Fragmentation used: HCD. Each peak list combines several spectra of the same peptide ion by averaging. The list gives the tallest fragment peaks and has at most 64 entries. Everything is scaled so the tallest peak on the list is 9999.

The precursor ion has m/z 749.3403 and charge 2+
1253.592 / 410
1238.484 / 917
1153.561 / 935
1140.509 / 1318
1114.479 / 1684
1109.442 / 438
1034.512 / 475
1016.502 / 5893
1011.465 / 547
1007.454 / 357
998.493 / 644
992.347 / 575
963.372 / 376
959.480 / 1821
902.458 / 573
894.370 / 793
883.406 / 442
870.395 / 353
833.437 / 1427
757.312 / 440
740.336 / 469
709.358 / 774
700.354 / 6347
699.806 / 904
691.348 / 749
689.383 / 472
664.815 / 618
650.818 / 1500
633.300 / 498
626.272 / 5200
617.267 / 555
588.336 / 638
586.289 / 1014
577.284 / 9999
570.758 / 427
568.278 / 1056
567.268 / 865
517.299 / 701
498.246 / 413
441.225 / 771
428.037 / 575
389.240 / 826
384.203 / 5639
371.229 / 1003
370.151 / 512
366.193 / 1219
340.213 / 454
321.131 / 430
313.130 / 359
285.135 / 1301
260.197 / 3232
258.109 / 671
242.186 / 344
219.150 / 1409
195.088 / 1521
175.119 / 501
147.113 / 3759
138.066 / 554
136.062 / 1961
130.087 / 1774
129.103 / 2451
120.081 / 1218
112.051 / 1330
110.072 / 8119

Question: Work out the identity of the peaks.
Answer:
110.072: immonium H
120.081: immonium F
129.103: y1-H2O
130.087: y1-NH3
147.113: y1
195.088: internal HG
219.150: a2
242.186: y2-H2O
258.109: internal QE
260.197: y2
285.135: internal FH
366.193: b3-H2O
371.229: y3-H2O
384.203: b3
389.240: y3
441.225: b4
498.246: b5
517.299: y4
567.268: b6-H3PO4
570.758: b12-H3PO4²⁺
577.284: y12-H3PO4²⁺
588.336: y5
617.267: y12-H2O²⁺
626.272: y12²⁺
650.818: y13-H3PO4²⁺
689.383: y6
699.806: y13²⁺
700.354: p-H3PO4²⁺
740.336: p-H2O²⁺
833.437: y8
883.406: b10-H3PO4
902.458: y9-H3PO4
959.480: y10-H3PO4
963.372: b10-H2O
1011.465: b11-H3PO4
1016.502: y11-H3PO4
1109.442: b11
1114.479: y11
1140.509: b12-H3PO4
1153.561: y12-H3PO4
1238.484: b12
1253.592: b13-H3PO4

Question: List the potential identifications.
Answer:
1) VFHGGS(+79.97)GSTAQEIK (0.95)